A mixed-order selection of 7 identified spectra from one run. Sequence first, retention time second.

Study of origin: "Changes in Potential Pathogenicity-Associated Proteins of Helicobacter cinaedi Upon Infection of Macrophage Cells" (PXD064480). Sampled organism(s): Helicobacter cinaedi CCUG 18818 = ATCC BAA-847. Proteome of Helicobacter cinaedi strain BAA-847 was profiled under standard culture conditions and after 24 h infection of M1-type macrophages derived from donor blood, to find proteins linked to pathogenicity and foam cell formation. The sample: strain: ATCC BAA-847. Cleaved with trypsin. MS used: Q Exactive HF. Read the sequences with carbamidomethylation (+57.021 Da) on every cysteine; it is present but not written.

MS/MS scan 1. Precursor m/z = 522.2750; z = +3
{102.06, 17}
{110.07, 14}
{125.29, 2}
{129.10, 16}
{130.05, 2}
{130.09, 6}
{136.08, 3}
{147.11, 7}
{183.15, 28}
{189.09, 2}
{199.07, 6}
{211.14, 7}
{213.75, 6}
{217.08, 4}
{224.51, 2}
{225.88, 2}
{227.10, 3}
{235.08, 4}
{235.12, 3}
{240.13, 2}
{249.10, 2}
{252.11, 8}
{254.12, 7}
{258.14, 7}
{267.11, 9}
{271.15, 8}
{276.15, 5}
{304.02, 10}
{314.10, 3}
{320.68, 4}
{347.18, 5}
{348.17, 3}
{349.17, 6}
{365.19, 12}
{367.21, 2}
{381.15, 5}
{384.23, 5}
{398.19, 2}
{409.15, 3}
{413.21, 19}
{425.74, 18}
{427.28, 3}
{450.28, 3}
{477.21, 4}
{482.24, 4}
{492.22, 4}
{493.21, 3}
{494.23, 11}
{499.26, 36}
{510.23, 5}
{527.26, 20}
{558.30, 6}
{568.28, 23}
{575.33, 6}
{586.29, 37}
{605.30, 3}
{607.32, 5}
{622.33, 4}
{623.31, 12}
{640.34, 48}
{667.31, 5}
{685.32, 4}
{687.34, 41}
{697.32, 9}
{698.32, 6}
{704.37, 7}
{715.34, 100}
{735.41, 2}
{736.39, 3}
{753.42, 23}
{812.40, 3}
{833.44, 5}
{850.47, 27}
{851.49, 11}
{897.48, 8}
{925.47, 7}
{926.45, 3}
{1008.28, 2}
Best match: NRIDSEPILNHEK (99%)
Peak assignments: [(102.06, "imm. E"), (110.07, "imm. H"), (129.10, "y1-H2O"), (130.09, "y1-NH3"), (147.11, "y1"), (183.15, "internal PI-CO"), (189.09, "internal SE-CO"), (199.07, "internal SE-H2O"), (211.14, "internal PI"), (217.08, "internal SE"), (227.10, "internal EP"), (249.10, "internal HE-H2O"), (252.11, "internal NH"), (254.12, "b2-NH3"), (258.14, "y2-H2O"), (267.11, "internal HE"), (271.15, "b2"), (276.15, "y2"), (320.68, "y5²⁺"), (349.17, "b6-H2O²⁺"), (365.19, "internal LNH"), (367.21, "b3-NH3"), (381.15, "internal NHE"), (384.23, "b3"), (398.19, "b7-NH3²⁺"), (413.21, "y3"), (425.74, "y7²⁺"), (482.24, "b4-NH3"), (494.23, "internal LNHE"), (499.26, "b4"), (510.23, "y4-NH3"), (527.26, "y4"), (558.30, "a5"), (568.28, "b5-H2O"), (575.33, "internal PILNH"), (586.29, "b5"), (622.33, "y5-H2O"), (623.31, "y5-NH3"), (640.34, "y5"), (687.34, "a6"), (697.32, "b6-H2O"), (698.32, "b6-NH3"), (704.37, "internal PILNHE"), (715.34, "b6"), (735.41, "y6-H2O"), (736.39, "y6-NH3"), (753.42, "y6"), (833.44, "y7-NH3"), (850.47, "y7"), (897.48, "a8"), (925.47, "b8")]
Eluted at 40.1 min

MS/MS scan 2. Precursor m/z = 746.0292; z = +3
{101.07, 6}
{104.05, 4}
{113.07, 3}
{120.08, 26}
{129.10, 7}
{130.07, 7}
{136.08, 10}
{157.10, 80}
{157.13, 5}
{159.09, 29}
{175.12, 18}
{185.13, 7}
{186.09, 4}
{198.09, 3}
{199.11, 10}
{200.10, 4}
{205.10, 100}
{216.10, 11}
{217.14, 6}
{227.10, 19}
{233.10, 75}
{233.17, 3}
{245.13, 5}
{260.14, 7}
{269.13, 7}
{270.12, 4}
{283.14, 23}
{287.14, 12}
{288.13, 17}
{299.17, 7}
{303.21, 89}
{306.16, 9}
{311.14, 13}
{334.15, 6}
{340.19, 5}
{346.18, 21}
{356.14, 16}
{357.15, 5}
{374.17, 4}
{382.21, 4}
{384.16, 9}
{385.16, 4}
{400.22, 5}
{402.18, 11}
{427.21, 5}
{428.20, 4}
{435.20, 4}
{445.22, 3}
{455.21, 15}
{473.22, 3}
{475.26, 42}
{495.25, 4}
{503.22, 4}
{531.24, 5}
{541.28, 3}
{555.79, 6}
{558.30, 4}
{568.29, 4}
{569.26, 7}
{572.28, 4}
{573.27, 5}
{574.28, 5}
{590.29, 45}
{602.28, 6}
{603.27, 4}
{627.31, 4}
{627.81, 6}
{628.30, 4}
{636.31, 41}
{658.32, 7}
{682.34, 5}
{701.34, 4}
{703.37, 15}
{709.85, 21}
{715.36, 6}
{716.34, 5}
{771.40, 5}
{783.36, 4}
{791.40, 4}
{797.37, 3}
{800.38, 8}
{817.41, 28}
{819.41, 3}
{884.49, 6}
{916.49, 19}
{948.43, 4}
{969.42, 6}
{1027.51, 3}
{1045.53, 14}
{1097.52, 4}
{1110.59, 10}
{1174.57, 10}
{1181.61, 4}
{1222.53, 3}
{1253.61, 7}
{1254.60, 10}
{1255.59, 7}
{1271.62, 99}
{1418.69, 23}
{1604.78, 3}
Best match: TMLANTWFPEEVNLN[Deamidated]GDKR (99%)
Peak assignments: [(104.05, "imm. M"), (120.08, "imm. F"), (157.13, "internal LA-CO"), (159.09, "imm. W"), (175.12, "y1"), (185.13, "internal LA"), (186.09, "internal AN"), (198.09, "internal NT-H2O"), (199.11, "internal PE-CO"), (205.10, "a2"), (216.10, "internal NT"), (217.14, "internal ML-CO"), (227.10, "internal PE"), (233.10, "b2"), (245.13, "internal ML"), (260.14, "internal TW-CO"), (270.12, "internal TW-H2O"), (287.14, "y5-NH3²⁺"), (288.13, "internal TW"), (299.17, "internal LAN"), (303.21, "y2"), (306.16, "internal WF-CO"), (334.15, "internal WF"), (346.18, "b3"), (356.14, "internal PEE"), (384.16, "internal NTW-H2O"), (400.22, "internal LANT"), (402.18, "internal NTW"), (435.20, "internal TWF"), (475.26, "y4"), (569.26, "internal PEEVN"), (572.28, "y5-H2O"), (573.27, "y5-NH3"), (590.29, "y5"), (627.31, "y11-H2O²⁺"), (627.81, "y11-H2O²⁺ isotope"), (636.31, "y11²⁺"), (682.34, "internal PEEVNL"), (701.34, "y12-NH3²⁺"), (703.37, "y6"), (709.85, "y12²⁺"), (817.41, "y7"), (916.49, "y8"), (948.43, "b8-NH3"), (1027.51, "y9-H2O"), (1045.53, "y9"), (1174.57, "y10"), (1253.61, "y11-H2O"), (1254.60, "y11-NH3"), (1271.62, "y11"), (1418.69, "y12"), (1604.78, "y13")]
Eluted at 111.8 min

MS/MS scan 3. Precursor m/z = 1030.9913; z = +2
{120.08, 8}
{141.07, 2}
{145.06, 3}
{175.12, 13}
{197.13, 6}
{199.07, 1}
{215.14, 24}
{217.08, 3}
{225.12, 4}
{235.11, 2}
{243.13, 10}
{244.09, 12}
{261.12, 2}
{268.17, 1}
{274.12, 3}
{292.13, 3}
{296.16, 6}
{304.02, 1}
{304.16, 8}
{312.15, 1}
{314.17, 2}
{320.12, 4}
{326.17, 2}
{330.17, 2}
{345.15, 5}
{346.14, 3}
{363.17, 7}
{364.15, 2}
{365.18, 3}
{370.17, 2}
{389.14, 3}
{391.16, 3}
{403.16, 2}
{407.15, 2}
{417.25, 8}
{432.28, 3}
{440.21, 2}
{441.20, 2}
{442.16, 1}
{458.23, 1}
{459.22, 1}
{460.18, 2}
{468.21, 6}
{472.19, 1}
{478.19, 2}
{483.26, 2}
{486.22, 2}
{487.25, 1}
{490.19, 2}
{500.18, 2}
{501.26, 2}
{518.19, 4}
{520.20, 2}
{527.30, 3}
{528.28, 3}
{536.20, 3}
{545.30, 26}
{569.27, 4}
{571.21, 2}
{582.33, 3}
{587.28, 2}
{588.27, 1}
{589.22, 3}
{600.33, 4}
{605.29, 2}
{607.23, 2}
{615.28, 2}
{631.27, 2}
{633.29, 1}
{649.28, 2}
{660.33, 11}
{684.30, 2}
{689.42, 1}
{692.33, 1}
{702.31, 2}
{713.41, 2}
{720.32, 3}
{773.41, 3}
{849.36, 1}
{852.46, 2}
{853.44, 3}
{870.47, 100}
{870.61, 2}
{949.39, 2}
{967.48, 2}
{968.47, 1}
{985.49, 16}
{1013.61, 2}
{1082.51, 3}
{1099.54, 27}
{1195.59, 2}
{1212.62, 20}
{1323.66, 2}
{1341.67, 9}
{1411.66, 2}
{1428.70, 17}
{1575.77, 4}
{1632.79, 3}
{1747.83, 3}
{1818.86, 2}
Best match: EIAN[Deamidated]GFSELNDPLDQLER (99%)
Peak assignments: [(120.08, "imm. F"), (175.12, "y1"), (199.07, "internal SE-H2O"), (215.14, "a2"), (217.08, "internal SE"), (225.12, "b2-H2O"), (235.11, "internal FS"), (243.13, "b2"), (244.09, "internal DQ"), (274.12, "internal GFS-H2O"), (292.13, "internal GFS"), (296.16, "b3-H2O"), (304.16, "y2"), (312.15, "internal SEL-H2O"), (314.17, "b3"), (320.12, "internal N[Deamidated]GF"), (326.17, "internal DPL"), (330.17, "internal SEL"), (346.14, "internal FSE-H2O"), (364.15, "internal FSE"), (391.16, "internal AN[Deamidated]GF"), (407.15, "internal N[Deamidated]GFS"), (417.25, "y3"), (440.21, "internal LNDP"), (441.20, "internal DPLD"), (468.21, "b5-H2O"), (486.22, "b5"), (527.30, "y4-H2O"), (528.28, "y4-NH3"), (545.30, "y4"), (605.29, "a6"), (615.28, "b6-H2O"), (633.29, "b6"), (660.33, "y5"), (692.33, "a7"), (702.31, "b7-H2O"), (720.32, "b7"), (773.41, "y6"), (849.36, "b8"), (852.46, "y7-H2O"), (853.44, "y7-NH3"), (870.47, "y7"), (967.48, "y8-H2O"), (968.47, "y8-NH3"), (985.49, "y8"), (1082.51, "y9-NH3"), (1099.54, "y9"), (1195.59, "y10-NH3"), (1212.62, "y10"), (1323.66, "y11-H2O"), (1341.67, "y11"), (1411.66, "y12-NH3"), (1428.70, "y12"), (1575.77, "y13"), (1632.79, "y14"), (1747.83, "y15"), (1818.86, "y16")]
Eluted at 116.2 min

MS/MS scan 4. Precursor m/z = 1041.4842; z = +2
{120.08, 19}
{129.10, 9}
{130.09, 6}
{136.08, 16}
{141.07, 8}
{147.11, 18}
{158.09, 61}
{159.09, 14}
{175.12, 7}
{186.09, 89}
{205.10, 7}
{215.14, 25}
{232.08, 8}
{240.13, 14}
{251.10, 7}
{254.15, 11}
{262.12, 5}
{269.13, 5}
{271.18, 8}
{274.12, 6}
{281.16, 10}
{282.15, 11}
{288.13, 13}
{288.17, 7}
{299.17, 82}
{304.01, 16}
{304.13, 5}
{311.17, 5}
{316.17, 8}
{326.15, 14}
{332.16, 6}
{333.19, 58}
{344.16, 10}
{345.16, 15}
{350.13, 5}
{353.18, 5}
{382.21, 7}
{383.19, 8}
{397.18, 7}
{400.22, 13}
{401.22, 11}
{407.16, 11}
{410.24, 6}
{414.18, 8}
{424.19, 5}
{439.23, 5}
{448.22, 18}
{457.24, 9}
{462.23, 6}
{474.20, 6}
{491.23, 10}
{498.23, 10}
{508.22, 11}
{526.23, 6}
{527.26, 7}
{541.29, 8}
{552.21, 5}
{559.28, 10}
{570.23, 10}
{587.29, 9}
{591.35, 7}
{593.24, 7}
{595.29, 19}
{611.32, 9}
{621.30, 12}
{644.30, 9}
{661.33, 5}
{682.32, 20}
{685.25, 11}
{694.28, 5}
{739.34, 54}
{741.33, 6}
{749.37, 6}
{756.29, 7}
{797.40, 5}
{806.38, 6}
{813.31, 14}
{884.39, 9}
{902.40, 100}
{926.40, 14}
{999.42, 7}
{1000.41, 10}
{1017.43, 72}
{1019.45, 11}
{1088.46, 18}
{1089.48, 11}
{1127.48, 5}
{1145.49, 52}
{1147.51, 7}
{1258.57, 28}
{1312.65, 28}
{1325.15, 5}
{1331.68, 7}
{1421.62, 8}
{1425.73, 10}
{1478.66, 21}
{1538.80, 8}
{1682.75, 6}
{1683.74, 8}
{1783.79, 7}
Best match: NAITGFGYLGAN[Deamidated]YGSFDWK (99%)
Peak assignments: [(120.08, "imm. F"), (129.10, "y1-H2O"), (130.09, "y1-NH3"), (136.08, "imm. Y"), (147.11, "y1"), (158.09, "a2"), (159.09, "imm. W"), (186.09, "b2"), (205.10, "internal GF"), (215.14, "internal IT"), (262.12, "internal GFG"), (271.18, "a3"), (281.16, "b3-H2O"), (282.15, "b3-NH3"), (299.17, "b3"), (316.17, "y2-NH3"), (333.19, "y2"), (350.13, "internal AN[Deamidated]Y"), (382.21, "b4-H2O"), (383.19, "b4-NH3"), (400.22, "b4"), (407.16, "internal GAN[Deamidated]Y"), (439.23, "b5-H2O"), (448.22, "y3"), (457.24, "b5"), (587.29, "b6-NH3"), (595.29, "y4"), (644.30, "b7-NH3"), (661.33, "b7"), (682.32, "y5"), (739.34, "y6"), (806.38, "b8-H2O"), (884.39, "y7-H2O"), (902.40, "y7"), (999.42, "y8-H2O"), (1000.41, "y8-NH3"), (1017.43, "y8"), (1088.46, "y9"), (1127.48, "y10-H2O"), (1145.49, "y10"), (1258.57, "y11"), (1478.66, "y13"), (1682.75, "y15"), (1683.74, "y15 isotope"), (1783.79, "y16")]
Eluted at 119.3 min

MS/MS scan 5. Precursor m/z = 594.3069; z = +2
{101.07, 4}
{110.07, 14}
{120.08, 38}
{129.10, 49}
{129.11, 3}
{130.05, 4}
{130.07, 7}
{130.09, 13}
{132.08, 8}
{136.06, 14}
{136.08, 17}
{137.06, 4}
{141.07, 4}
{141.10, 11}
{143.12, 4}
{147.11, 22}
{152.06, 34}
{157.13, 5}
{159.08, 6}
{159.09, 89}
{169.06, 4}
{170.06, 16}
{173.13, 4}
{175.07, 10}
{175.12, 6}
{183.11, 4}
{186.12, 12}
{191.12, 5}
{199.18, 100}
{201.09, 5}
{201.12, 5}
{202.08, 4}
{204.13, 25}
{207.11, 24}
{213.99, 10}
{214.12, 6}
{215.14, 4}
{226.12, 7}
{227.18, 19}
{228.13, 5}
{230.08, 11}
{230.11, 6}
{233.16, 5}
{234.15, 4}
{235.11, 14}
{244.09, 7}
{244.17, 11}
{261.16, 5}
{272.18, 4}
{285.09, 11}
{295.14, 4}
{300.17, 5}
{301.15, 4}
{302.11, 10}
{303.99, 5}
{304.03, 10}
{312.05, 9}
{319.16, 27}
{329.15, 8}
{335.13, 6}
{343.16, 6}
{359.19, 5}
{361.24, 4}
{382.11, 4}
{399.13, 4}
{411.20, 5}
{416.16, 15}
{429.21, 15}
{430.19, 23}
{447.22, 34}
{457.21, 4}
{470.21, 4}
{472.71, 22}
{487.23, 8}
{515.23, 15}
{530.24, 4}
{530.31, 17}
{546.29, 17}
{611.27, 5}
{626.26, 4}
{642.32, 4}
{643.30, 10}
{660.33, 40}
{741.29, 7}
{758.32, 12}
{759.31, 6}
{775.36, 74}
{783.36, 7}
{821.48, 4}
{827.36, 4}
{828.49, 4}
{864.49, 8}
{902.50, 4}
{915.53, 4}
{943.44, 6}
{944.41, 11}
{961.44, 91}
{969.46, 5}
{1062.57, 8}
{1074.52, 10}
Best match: LLWDNVQN[Deamidated]GK (99%)
Peak assignments: [(101.07, "imm. Q"), (129.10, "y1-H2O"), (130.09, "y1-NH3"), (147.11, "y1"), (159.09, "imm. W"), (186.12, "y2-H2O"), (199.18, "a2"), (204.13, "y2"), (214.12, "internal NV"), (227.18, "b2"), (228.13, "internal VQ"), (230.08, "internal DN"), (244.09, "internal QN[Deamidated]"), (272.18, "internal LW-CO"), (300.17, "internal LW"), (301.15, "y3-H2O"), (302.11, "internal WD"), (319.16, "y3"), (329.15, "internal DNV"), (343.16, "internal VQN[Deamidated]"), (416.16, "internal WDN"), (429.21, "y4-H2O"), (430.19, "y4-NH3"), (447.22, "y4"), (457.21, "internal DNVQ"), (472.71, "y8-NH3²⁺"), (515.23, "internal WDNV"), (546.29, "y5"), (642.32, "b5"), (643.30, "y6-NH3"), (660.33, "y6"), (758.32, "y7-NH3"), (775.36, "y7"), (943.44, "y8-H2O"), (944.41, "y8-NH3"), (961.44, "y8"), (1074.52, "y9")]
Eluted at 79.6 min

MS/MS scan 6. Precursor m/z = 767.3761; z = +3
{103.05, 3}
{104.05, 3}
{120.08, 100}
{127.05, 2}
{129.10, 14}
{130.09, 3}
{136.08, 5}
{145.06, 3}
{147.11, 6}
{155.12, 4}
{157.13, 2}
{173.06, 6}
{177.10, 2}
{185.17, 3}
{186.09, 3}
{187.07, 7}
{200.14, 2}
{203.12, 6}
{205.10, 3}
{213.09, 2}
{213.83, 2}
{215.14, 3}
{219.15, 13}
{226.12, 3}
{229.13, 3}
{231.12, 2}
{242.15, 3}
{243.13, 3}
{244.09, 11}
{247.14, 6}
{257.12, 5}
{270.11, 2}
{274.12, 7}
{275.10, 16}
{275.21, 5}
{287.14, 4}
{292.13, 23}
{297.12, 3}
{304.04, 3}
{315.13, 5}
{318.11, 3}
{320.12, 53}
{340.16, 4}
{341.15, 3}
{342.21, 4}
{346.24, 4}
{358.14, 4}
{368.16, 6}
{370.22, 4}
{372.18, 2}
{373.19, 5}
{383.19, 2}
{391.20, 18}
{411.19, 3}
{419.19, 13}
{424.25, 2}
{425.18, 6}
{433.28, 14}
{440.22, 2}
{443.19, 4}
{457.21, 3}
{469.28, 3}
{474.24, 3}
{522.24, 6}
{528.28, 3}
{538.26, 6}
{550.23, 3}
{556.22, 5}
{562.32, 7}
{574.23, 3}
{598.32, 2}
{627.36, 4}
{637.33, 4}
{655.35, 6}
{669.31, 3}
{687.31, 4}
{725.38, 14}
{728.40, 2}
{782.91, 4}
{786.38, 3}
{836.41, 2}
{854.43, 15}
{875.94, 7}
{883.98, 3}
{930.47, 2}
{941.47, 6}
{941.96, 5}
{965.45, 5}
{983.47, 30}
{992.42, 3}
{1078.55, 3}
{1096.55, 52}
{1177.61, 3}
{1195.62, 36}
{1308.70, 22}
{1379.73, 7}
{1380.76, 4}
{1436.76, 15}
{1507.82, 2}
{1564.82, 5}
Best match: N[Deamidated]GFVMGEGAGALVLEEYESAKK (98%)
Peak assignments: [(104.05, "imm. M"), (120.08, "imm. F"), (129.10, "y1-H2O"), (130.09, "y1-NH3"), (136.08, "imm. Y"), (145.06, "a2"), (147.11, "y1"), (173.06, "b2"), (177.10, "internal GF-CO"), (186.09, "internal GAG"), (187.07, "internal GE"), (200.14, "internal AK"), (203.12, "internal VM-CO"), (205.10, "internal GF"), (215.14, "internal LE-CO"), (219.15, "internal FV-CO"), (231.12, "internal VM"), (242.15, "internal GAL"), (243.13, "internal LE"), (244.09, "internal GEG"), (247.14, "internal FV"), (257.12, "internal GAGA"), (275.21, "y2"), (292.13, "a3"), (315.13, "internal GEGA"), (318.11, "internal MGE"), (320.12, "b3"), (346.24, "y3"), (391.20, "a4"), (419.19, "b4"), (433.28, "y4"), (522.24, "a5"), (550.23, "b5"), (562.32, "y5"), (598.32, "y10²⁺"), (725.38, "y6"), (782.91, "y15²⁺"), (836.41, "y7-H2O"), (854.43, "y7"), (875.94, "y17²⁺"), (941.47, "y18²⁺"), (965.45, "y8-H2O"), (983.47, "y8"), (992.42, "b11"), (1078.55, "y9-H2O"), (1096.55, "y9"), (1177.61, "y10-H2O"), (1195.62, "y10"), (1308.70, "y11"), (1379.73, "y12"), (1436.76, "y13"), (1564.82, "y15")]
Eluted at 117.2 min

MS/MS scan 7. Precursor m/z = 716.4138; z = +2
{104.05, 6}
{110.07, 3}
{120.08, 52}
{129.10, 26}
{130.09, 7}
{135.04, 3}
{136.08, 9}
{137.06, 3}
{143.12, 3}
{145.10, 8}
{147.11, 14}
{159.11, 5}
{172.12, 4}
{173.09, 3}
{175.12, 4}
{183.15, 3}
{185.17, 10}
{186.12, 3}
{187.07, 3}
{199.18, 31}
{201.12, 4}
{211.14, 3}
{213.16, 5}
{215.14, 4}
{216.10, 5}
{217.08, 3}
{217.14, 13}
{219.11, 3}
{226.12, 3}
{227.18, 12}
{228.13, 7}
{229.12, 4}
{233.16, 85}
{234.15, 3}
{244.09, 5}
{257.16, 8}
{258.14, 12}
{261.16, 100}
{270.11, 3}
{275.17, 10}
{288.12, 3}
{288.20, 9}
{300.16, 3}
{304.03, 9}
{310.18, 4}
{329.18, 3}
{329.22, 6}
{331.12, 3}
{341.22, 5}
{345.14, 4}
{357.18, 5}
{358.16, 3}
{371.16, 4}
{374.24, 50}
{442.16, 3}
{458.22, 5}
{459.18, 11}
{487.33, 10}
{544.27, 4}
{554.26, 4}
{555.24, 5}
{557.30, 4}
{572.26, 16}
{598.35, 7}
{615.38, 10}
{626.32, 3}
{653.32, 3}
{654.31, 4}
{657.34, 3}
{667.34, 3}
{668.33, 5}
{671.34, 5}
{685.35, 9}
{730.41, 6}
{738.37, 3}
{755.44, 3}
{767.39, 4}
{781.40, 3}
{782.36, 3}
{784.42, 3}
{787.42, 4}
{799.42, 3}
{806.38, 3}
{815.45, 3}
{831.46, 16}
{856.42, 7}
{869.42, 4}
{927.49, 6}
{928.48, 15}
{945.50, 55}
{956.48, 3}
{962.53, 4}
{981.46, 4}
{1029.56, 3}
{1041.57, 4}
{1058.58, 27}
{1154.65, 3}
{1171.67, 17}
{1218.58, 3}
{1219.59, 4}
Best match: FLLINTN[Deamidated]QIVQK (99%)
Peak assignments: [(120.08, "imm. F"), (129.10, "y1-H2O"), (130.09, "y1-NH3"), (147.11, "y1"), (185.17, "internal IV-CO"), (199.18, "internal LL-CO"), (213.16, "internal IV"), (216.10, "internal NT"), (217.08, "internal TN[Deamidated]"), (227.18, "internal LL"), (228.13, "internal IN"), (233.16, "a2"), (244.09, "internal N[Deamidated]Q"), (257.16, "y2-H2O"), (258.14, "y2-NH3"), (261.16, "b2"), (275.17, "y2"), (329.18, "internal INT"), (331.12, "internal NTN[Deamidated]"), (341.22, "internal LIN"), (345.14, "internal TN[Deamidated]Q"), (357.18, "internal N[Deamidated]QI"), (374.24, "b3"), (458.22, "internal TN[Deamidated]QI"), (459.18, "internal NTN[Deamidated]Q"), (487.33, "b4"), (598.35, "y5-NH3"), (615.38, "y5"), (730.41, "y6"), (831.46, "y7"), (927.49, "b8-H2O"), (928.48, "b8-NH3"), (945.50, "b8"), (1041.57, "b9-NH3"), (1058.58, "b9"), (1154.65, "y10-NH3"), (1171.67, "y10")]
Eluted at 107.3 min